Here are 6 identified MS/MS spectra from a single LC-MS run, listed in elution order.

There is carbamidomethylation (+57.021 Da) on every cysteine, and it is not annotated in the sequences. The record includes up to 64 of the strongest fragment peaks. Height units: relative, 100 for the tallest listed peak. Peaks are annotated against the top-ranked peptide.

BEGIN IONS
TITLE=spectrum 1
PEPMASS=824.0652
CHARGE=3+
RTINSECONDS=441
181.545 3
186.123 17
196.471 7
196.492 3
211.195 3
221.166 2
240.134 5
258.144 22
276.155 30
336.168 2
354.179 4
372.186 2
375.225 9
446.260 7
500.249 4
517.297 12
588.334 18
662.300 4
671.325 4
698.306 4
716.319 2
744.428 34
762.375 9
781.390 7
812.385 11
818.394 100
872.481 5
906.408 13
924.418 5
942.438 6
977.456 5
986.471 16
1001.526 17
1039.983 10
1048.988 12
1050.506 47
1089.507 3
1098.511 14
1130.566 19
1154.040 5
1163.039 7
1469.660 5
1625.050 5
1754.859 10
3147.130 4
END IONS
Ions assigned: 186.12 -> internal GK, 258.14 -> y2-18, 276.16 -> y2, 354.18 -> b4-18, 372.19 -> b4, 375.23 -> y3, 446.26 -> y4, 500.25 -> b6, 517.30 -> y5, 588.33 -> y6, 662.30 -> b15-17^2, 698.31 -> b8-18, 716.32 -> b8, 744.43 -> y8, 818.39 -> prec-17^3, 872.48 -> y9, 906.41 -> b10-18, 924.42 -> b10, 977.46 -> b21^2, 1001.53 -> y10, 1039.98 -> b23-17^2, 1089.51 -> b24-17^2, 1130.57 -> y11, 1154.04 -> b25-17^2, 1469.66 -> b16, 1754.86 -> y18
Best candidate: EGGKGASEHAGGSSKEEQGVAAAVEK, probability 0.99
PTMs: none
Chemical formula: C100H164N32O41
Intensity explained: 69%
Stretches of unproven order: E1-K4, G5-A6, S7-E8, H9-A10, G11-K15, G19-V20, E25-K26

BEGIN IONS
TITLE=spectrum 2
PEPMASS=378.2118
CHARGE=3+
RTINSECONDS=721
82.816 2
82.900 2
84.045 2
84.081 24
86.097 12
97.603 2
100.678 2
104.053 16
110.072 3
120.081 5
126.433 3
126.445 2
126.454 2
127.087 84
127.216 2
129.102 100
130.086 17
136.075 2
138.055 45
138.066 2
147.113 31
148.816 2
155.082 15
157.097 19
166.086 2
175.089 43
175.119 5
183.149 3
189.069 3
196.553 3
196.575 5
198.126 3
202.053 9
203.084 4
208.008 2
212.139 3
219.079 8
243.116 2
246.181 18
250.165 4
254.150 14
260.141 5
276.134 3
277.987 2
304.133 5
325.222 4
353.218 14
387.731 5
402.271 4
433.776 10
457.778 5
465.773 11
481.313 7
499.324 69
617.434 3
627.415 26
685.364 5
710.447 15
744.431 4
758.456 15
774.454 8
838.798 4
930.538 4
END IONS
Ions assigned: 84.08 -> immonium K-17, 104.05 -> immonium M, 129.10 -> y1-18, 130.09 -> y1-17, 147.11 -> y1, 175.09 -> a2, 203.08 -> b2, 246.18 -> y2, 250.17 -> y5^2, 254.15 -> internal PGV, 304.13 -> internal GVM(+15.99), 353.22 -> internal PGVV, 387.73 -> y7^2, 402.27 -> y4, 433.78 -> y9-64^2, 465.77 -> y9^2, 499.32 -> y5, 627.42 -> y6, 774.45 -> y7, 930.54 -> y9
Best candidate: AMGVM(+15.99)KPGVVK, probability 0.95; alternatively AM(+15.99)GVMKPGVVK, probability 0.05
PTMs: oxidation on M5
Chemical formula: C49H89N13O13S2
Intensity explained: 56%
Stretches of unproven order: A1-M2, G3-V4, G8-V9

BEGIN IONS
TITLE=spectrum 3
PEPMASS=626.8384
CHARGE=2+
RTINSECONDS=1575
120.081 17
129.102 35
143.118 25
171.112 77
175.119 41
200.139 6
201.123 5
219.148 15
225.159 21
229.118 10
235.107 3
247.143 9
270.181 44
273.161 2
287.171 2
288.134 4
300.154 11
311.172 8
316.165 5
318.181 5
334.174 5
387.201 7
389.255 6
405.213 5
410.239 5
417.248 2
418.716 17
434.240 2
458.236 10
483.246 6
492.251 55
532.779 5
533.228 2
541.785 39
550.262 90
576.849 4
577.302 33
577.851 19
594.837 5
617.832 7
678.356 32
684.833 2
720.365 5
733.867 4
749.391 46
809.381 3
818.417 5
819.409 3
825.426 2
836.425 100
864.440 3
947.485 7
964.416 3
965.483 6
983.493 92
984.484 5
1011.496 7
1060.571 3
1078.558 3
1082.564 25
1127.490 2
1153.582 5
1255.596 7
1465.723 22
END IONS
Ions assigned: 120.08 -> immonium F, 143.12 -> a2, 171.11 -> b2, 175.12 -> y1, 200.14 -> internal AK, 219.15 -> internal VF-28, 235.11 -> internal FS, 247.14 -> internal VF, 270.18 -> b3, 287.17 -> internal SAK, 316.17 -> internal VFS-18, 318.18 -> internal AVF, 334.17 -> internal VFS, 389.26 -> a4, 405.21 -> internal AVFS, 417.25 -> b4, 418.72 -> y7^2, 434.24 -> internal FSAK, 483.25 -> y8-18^2, 492.25 -> y8^2, 532.78 -> y9-18^2, 541.79 -> y9^2, 550.26 -> y4, 577.30 -> y10^2, 617.83 -> prec-18^2, 678.36 -> y5, 749.39 -> y6, 818.42 -> y7-18, 836.43 -> y7, 965.48 -> y8-18, 983.49 -> y8, 1078.56 -> b10, 1082.56 -> y9
Best candidate: VAVFSAKPYDR, probability 0.99
PTMs: none
Chemical formula: C58H89N15O16
Intensity explained: 78%
Stretches of unproven order: P8-D10

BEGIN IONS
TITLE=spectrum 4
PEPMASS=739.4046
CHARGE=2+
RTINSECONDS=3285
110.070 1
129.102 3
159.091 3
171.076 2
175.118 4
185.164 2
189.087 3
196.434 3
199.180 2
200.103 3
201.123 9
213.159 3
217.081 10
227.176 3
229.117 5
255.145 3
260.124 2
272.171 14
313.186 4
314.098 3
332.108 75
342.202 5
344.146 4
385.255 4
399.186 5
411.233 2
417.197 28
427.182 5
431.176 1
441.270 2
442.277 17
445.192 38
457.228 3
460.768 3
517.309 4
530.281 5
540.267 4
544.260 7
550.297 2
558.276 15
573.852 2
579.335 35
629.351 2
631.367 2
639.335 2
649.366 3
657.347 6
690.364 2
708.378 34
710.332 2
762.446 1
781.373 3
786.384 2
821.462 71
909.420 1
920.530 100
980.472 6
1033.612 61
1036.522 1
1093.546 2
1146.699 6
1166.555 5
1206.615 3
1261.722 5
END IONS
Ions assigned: 110.07 -> immonium H, 175.12 -> y1, 185.16 -> internal IV-28, 189.09 -> a2, 199.18 -> internal II-28, 201.12 -> internal DI-28, 213.16 -> internal IV, 217.08 -> b2, 227.18 -> internal II, 229.12 -> internal DI, 255.15 -> y2-17, 272.17 -> y2, 314.10 -> b3-18, 332.11 -> b3, 342.20 -> internal DII, 344.15 -> internal DDI, 385.26 -> y3, 411.23 -> y7^2, 417.20 -> a4, 427.18 -> b4-18, 441.27 -> internal DIIV, 442.28 -> y4, 445.19 -> b4, 457.23 -> internal DDII, 460.77 -> y8^2, 517.31 -> y9^2, 530.28 -> a5, 540.27 -> b5-18, 558.28 -> b5, 573.85 -> y10^2, 579.34 -> y5, 629.35 -> a6, 631.37 -> y11^2, 639.34 -> b6-18, 657.35 -> b6, 690.36 -> y6-18, 708.38 -> y6, 821.46 -> y7, 920.53 -> y8, 1033.61 -> y9, 1036.52 -> b9, 1093.55 -> b10, 1146.70 -> y10, 1261.72 -> y11
Best candidate: TDDIIVLEHGLPR, probability 0.99
PTMs: none
Chemical formula: C65H108N18O21
Intensity explained: 91%
Stretches of unproven order: T1-D2

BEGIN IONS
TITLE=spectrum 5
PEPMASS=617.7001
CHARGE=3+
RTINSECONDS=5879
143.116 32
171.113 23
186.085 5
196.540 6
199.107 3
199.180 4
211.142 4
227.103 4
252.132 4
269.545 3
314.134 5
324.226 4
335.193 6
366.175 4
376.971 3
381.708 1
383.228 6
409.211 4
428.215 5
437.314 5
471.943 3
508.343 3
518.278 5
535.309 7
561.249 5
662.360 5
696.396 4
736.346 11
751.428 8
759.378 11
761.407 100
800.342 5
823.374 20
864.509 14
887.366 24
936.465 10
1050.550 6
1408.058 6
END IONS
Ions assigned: 314.13 -> internal PES, 324.23 -> internal PLI, 335.19 -> y3, 428.22 -> internal DLQA, 437.31 -> internal PLII, 518.28 -> y5-17, 535.31 -> y5, 751.43 -> b7, 761.41 -> y7, 864.51 -> b8
Best candidate: LDLQAPLIIIPESITSK, probability 0.90
PTMs: none
Chemical formula: C85H147N19O26
Intensity explained: 42%
Stretches of unproven order: L1-L7, P11-E12, S13-I14, T15-K17

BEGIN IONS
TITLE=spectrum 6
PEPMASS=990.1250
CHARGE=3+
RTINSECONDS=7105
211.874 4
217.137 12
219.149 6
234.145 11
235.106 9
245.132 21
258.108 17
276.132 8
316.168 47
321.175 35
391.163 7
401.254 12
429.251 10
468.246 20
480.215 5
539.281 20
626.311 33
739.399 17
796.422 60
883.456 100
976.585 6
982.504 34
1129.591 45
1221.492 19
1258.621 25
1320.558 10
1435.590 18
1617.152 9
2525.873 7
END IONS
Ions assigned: 217.14 -> a2, 234.15 -> y2, 235.11 -> internal FS, 245.13 -> b2, 258.11 -> internal QE, 276.13 -> internal FQ, 316.17 -> b3, 321.18 -> y3, 391.16 -> internal DFQ, 429.25 -> b4, 468.25 -> y4, 539.28 -> y5, 626.31 -> y6, 739.40 -> y7, 796.42 -> y8, 883.46 -> y9, 982.50 -> y10, 1129.59 -> y11, 1221.49 -> b12, 1258.62 -> y12, 1320.56 -> b13, 1435.59 -> b14
Best candidate: MIAIFDEDGGGDVDFQEFVSGLSAFSSK, probability 0.99
PTMs: none
Chemical formula: C132H194N30O46S
Intensity explained: 92%
Stretches of unproven order: M1-I2, F5-D12, F15-Q16, S27-K28

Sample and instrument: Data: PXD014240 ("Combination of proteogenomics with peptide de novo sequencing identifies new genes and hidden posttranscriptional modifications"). The biological material was derived from Sordaria macrospora. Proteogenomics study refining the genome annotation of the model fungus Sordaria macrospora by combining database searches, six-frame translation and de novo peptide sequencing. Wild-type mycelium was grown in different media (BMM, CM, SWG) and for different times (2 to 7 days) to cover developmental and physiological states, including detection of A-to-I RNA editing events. Recorded for this sample: strain: R19027 (wild type); genotype: wild type; genome: PRJNA391581; material: mycelium; time: 7 days; medium: BMM liquid medium; method: trypsin digestion, pH 8. The peptides result from digestion with trypsin.